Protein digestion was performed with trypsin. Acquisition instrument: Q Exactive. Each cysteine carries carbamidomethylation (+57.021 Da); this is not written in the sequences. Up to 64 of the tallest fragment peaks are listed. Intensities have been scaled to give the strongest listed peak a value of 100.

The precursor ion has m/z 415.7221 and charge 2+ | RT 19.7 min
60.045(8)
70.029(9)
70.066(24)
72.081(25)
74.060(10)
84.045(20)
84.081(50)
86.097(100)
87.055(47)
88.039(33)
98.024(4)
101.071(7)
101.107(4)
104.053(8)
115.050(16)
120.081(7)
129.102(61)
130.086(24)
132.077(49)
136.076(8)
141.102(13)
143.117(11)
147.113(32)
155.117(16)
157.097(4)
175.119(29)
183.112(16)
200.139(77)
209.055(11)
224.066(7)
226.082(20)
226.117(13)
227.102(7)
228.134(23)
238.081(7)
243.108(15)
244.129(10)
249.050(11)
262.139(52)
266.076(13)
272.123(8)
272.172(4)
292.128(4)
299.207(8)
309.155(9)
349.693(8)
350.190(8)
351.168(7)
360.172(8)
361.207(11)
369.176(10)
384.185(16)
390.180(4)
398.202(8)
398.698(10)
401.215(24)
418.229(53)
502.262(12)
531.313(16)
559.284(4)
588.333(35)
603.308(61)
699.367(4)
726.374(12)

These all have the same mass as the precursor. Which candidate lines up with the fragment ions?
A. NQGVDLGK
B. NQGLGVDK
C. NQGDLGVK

NQGLGVDK, choice B.

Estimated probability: 0.99
Ion assignments: imm(V) = 72.081 | imm(Q-NH3) = 84.045 | imm(K-NH3) = 84.081 | imm(L/I) = 86.097 | a1 = 87.055 | imm(D) = 88.039 | imm(Q) = 101.071 | imm(K) = 101.107 | y1-H2O = 129.102 | y1-NH3 = 130.086 | y1 = 147.113 | b2-NH3 = 226.082 | int(GLG) = 228.134 | b2 = 243.108 | y2-H2O = 244.129 | y2 = 262.139 | int(GVD) = 272.123 | y7-H2O^2 = 349.693 | y7-NH3^2 = 350.190 | y3 = 361.207 | y4 = 418.229 | y5 = 531.313 | y6 = 588.333 | y7-NH3 = 699.367